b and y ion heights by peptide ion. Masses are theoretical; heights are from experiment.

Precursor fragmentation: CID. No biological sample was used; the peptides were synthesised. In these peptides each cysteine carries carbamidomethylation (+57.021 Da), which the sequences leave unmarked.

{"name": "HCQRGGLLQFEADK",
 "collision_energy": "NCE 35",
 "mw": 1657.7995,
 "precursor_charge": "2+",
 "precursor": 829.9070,
 "ms2": [[262.140, 10, "y2"], [298.097, 40, "b2"], [333.177, 60, "y3"], [405.195, 20, "b7++"], [426.155, 10, "b3"], [461.737, 10, "b8++"], [462.219, 50, "y4"], [525.767, 120, "b9++"], [582.257, 40, "b4"], [599.301, 100, "b10++"], [609.288, 140, "y5"], [639.278, 10, "b5"], [663.822, 140, "b11++"], [681.362, 20, "y12++"], [696.299, 30, "b6"], [699.341, 190, "b12++"], [737.346, 60, "y6"], [756.854, 1000, "b13++"], [761.378, 200, "y13++"], [809.384, 100, "b7"], [850.430, 40, "y7"], [922.468, 150, "b8"], [963.515, 10, "y8"], [1020.536, 10, "y9"], [1050.526, 190, "b9"], [1077.557, 50, "y10"], [1197.595, 80, "b10"], [1233.659, 20, "y11"], [1326.637, 130, "b11"], [1361.717, 30, "y12"], [1397.674, 40, "b12"], [1512.701, 30, "b13"], [1521.748, 10, "y13"]]}

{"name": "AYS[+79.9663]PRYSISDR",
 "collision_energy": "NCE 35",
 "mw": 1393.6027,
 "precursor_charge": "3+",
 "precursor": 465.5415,
 "ms2": [[175.119, 80, "y1"], [235.108, 240, "b2"], [245.635, 30, "y4++"], [289.151, 20, "y5++"], [290.146, 20, "y2"], [328.134, 40, "b5++"], [370.682, 20, "y6++"], [377.178, 350, "y3"], [402.106, 190, "b3"], [409.665, 170, "b6++"], [448.733, 130, "y7++"], [453.181, 210, "b7++"], [490.262, 120, "y4"], [497.259, 810, "y8++"], [499.159, 40, "b4"], [509.723, 40, "b8++"], [553.239, 40, "b9++"], [577.294, 70, "y5"], [580.758, 1000, "y9++"], [610.753, 30, "b10++"], [655.260, 30, "b5"], [662.290, 180, "y10++"], [740.357, 30, "y6"], [818.323, 40, "b6"], [905.355, 30, "b7"]]}

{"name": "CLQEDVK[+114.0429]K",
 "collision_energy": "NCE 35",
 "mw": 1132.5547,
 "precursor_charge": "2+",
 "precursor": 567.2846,
 "ms2": [[274.122, 360, "b2"], [302.177, 10, "y4++"], [366.698, 40, "y5++"], [389.251, 360, "y2"], [402.181, 680, "b3"], [430.727, 170, "y6++"], [487.269, 180, "y7++"], [488.319, 490, "y3"], [494.232, 60, "b7++"], [531.223, 250, "b4"], [603.346, 530, "y4"], [646.250, 270, "b5"], [732.389, 840, "y5"], [745.319, 170, "b6"], [860.447, 1000, "y6"], [973.531, 40, "y7"], [987.456, 370, "b7"]]}

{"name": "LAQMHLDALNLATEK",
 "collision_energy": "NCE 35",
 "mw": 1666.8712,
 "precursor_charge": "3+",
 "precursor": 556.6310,
 "ms2": [[185.128, 90, "b2"], [291.147, 10, "b5++"], [313.187, 30, "b3"], [338.187, 40, "y6++"], [347.689, 20, "b6++"], [377.203, 110, "y3"], [394.729, 40, "y7++"], [405.202, 80, "b7++"], [430.248, 50, "y8++"], [440.721, 90, "b8++"], [444.228, 50, "b4"], [448.240, 260, "y4"], [487.761, 10, "y9++"], [497.263, 220, "b9++"], [544.303, 70, "y10++"], [561.324, 40, "y5"], [581.286, 30, "b5"], [610.826, 180, "b11++"], [612.833, 80, "y11++"], [646.345, 60, "b12++"], [675.367, 500, "y6"], [678.353, 250, "y12++"], [694.370, 10, "b6"], [696.869, 20, "b13++"], [742.382, 1000, "y13++"], [761.390, 50, "b14++"], [777.901, 390, "y14++"], [788.451, 60, "y7"], [809.397, 60, "b7"], [859.488, 50, "y8"], [880.435, 200, "b8"], [974.515, 30, "y9"], [993.519, 60, "b9"], [1107.562, 40, "b10"]]}

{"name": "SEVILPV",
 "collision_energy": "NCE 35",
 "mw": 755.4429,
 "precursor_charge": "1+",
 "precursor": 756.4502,
 "ms2": [[316.150, 50, "b3"], [328.223, 30, "y3"], [429.234, 180, "b4"], [441.307, 10, "y4"], [542.318, 1000, "b5"]]}

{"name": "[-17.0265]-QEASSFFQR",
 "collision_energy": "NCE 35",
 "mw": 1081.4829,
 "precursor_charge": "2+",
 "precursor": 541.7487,
 "ms2": [[175.119, 240, "y1"], [241.082, 40, "b2"], [299.161, 30, "y4++"], [303.178, 300, "y2"], [312.119, 210, "b3"], [342.677, 70, "y5++"], [386.193, 130, "y6++"], [399.151, 280, "b4"], [421.711, 310, "y7++"], [450.246, 1000, "y3"], [486.183, 270, "b5"], [597.314, 570, "y4"], [633.251, 220, "b6"], [684.346, 470, "y5"], [771.378, 170, "y6"], [780.320, 300, "b7"], [842.416, 30, "y7"], [908.378, 250, "b8"]]}

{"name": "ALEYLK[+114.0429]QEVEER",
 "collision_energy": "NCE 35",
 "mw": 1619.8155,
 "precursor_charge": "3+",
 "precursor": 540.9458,
 "ms2": [[175.119, 10, "y1"], [185.128, 130, "b2"], [266.640, 20, "y4++"], [304.162, 50, "y2"], [314.171, 50, "b3"], [395.190, 90, "y6++"], [416.732, 30, "b6++"], [433.204, 170, "y3"], [477.234, 70, "b4"], [480.761, 90, "b7++"], [516.259, 320, "y7++"], [532.273, 210, "y4"], [572.801, 160, "y8++"], [590.318, 110, "b5"], [594.817, 30, "b9++"], [654.333, 580, "y9++"], [659.338, 30, "b10++"], [661.315, 140, "y5"], [718.854, 1000, "y10++"], [723.859, 10, "b11++"], [775.396, 30, "y11++"], [789.374, 50, "y6"], [832.456, 50, "b6"], [960.515, 10, "b7"]]}

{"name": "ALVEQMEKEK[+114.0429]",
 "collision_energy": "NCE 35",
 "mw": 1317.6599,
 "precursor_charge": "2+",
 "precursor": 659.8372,
 "ms2": [[261.156, 650, "y1"], [284.197, 230, "b3"], [389.692, 240, "y5++"], [390.198, 260, "y2"], [413.239, 230, "b4"], [453.721, 140, "y6++"], [518.293, 970, "y3"], [529.763, 40, "b9++"], [541.298, 250, "b5"], [567.777, 800, "y8++"], [624.319, 150, "y9++"], [647.336, 700, "y4"], [672.339, 190, "b6"], [778.376, 1000, "y5"], [801.381, 460, "b7"], [906.435, 570, "y6"], [929.476, 440, "b8"], [1035.478, 710, "y7"], [1058.519, 870, "b9"], [1134.546, 180, "y8"]]}

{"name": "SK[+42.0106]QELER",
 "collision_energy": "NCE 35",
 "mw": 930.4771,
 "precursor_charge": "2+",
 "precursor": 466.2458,
 "ms2": [[175.119, 60, "y1"], [258.145, 420, "b2"], [304.162, 140, "y2"], [386.203, 110, "b3"], [417.246, 110, "y3"], [422.730, 70, "y6++"], [515.246, 60, "b4"], [546.288, 230, "y4"], [628.330, 50, "b5"], [674.347, 1000, "y5"], [757.373, 50, "b6"]]}